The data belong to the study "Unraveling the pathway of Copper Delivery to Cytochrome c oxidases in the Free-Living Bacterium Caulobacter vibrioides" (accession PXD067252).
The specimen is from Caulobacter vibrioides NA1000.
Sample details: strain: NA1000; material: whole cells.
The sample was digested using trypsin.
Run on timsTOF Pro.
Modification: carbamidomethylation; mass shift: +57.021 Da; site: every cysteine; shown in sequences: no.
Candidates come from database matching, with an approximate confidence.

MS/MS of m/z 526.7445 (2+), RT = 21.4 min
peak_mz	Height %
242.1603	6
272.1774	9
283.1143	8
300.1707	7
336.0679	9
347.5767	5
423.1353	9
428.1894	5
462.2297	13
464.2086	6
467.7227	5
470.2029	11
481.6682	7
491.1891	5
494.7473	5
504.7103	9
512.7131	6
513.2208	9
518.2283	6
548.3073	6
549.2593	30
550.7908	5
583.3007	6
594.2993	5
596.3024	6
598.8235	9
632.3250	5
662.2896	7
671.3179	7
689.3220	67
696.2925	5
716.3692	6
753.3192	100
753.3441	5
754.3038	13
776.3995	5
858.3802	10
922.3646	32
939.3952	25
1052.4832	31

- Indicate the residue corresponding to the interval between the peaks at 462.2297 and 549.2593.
  Between the peaks lies a gap of 87.0296, matching serine (S), for which the residue mass is 87.0320.

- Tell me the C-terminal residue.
  That is arginine (R).

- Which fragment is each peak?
  y4 462.2297; y5 +S 549.2593; y6 +M(ox) 696.2925; y7 +G 753.3192; y8 +W 939.3952; y8++ 470.2029; b2 +IW 300.1707; y7-CH4SO 689.3220; y8-NH3 922.3646; a2 272.1774; prec-CH4SO++ 494.7473; prec-NH3++ 518.2283; prec 1052.4832

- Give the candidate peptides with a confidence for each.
  IWGM(ox)SSAER (prob. 99%)

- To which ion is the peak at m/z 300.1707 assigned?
  m/z 300.1707 is due to b2, that is, the first 2 residues (IW), charge 1+.